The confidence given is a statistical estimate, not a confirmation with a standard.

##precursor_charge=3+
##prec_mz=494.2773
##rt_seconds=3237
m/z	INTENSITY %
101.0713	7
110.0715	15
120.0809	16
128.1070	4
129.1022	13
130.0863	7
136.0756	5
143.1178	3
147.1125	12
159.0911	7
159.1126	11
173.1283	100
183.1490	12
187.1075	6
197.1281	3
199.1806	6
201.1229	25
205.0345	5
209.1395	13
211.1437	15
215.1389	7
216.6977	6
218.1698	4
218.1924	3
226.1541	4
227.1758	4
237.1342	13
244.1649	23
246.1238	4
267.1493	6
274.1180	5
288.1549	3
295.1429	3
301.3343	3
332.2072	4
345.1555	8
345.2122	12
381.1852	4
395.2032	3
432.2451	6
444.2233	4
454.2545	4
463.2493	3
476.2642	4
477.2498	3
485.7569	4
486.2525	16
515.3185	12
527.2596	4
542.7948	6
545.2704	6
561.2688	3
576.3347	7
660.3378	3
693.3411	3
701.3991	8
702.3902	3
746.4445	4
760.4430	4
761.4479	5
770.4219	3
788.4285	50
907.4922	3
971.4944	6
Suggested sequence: VSPLLPATHVTM[Oxidation]AK, 0.90
Mods: oxidation on M12 | Elemental formula: C66H113N17O19S | Calculated monoisotopic mass: 1479.8119 Da | Intensity explained: 24% | Bonds covered: 4 of 13 | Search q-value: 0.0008 | Protein: Isoleucine--tRNA ligase, mitochondrial (Iars2, Q8BIJ6) | Location: 373-386 | Order not fixed by the main ion series: V1-S2, P3-L4, P6-A13
Peak annotations:
201.1229  y2-NH3
486.2525  y9(2+)
110.0715  imm(H)
129.1022  y1-H2O
147.1125  y1
159.1126  a2
130.0863  y1-NH3
432.2451  y12(3+)
971.4944  y9
187.1075  b2
542.7948  y10(2+)
761.4479  b8-H2O
454.2545  y9-CH4SO(2+)
907.4922  y9-CH4SO
477.2498  y9-H2O(2+)
Probable second peptide in the scan: TVSWAVTPK, charge 2, m/z 494.78; its peaks: y2 244.1649, b3 288.1549, y3 345.2122, y5 515.3185, b5 545.2704, y6 701.3991, y7 788.4285

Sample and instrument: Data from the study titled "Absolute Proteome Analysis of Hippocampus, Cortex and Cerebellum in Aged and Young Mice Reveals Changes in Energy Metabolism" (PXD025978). The sample was taken from Mus musculus. Protease: trypsin. These are HCD spectra acquired on Q Exactive HF.